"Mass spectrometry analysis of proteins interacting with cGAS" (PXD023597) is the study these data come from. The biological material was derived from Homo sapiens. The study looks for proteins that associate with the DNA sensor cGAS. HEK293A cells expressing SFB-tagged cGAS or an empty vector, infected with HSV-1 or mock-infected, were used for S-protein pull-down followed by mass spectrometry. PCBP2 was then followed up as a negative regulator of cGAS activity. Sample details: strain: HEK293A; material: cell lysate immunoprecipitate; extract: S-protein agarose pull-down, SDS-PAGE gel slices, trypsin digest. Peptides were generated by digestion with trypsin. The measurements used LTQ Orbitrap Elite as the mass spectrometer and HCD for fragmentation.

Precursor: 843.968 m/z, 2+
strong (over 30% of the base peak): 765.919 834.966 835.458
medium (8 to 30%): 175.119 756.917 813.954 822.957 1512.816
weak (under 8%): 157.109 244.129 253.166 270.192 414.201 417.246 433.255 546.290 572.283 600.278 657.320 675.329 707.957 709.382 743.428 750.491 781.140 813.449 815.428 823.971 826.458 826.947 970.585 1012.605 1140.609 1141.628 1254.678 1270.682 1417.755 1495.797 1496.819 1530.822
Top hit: RIMEKQLLEELER
Est. probability: 99%
PTMs: none
Formula: C72H127N21O23S
Theoretical neutral mass: 1685.9134 Da
Intensity explained: 77%
Bonds covered: 6 of 12
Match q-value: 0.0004
Protein's organism: Homo sapiens
Observed mass: 1685.921 Da
Explained peaks:
| m/z | ion |
|---|---|
| 157.109 | y1-H2O |
| 175.119 | y1 |
| 253.166 | b2-NH3 |
| 270.192 | b2 |
| 417.246 | y3 |
| 546.290 | y4 |
| 657.320 | y5-H2O |
| 675.329 | y5 |
| 709.382 | y11++ |
| 756.917 | b12++ |
| 765.919 | y12++ |
| 834.966 | precursor-H2O++ |
| 835.458 | precursor-NH3++ |
| 1012.605 | b8 |
| 1140.609 | y9-NH3 |
| 1141.628 | b9 |
| 1270.682 | b10 |
| 1417.755 | y11 |
| 1495.797 | b12-NH3 |
| 1512.816 | b12 |
| 1530.822 | y12 |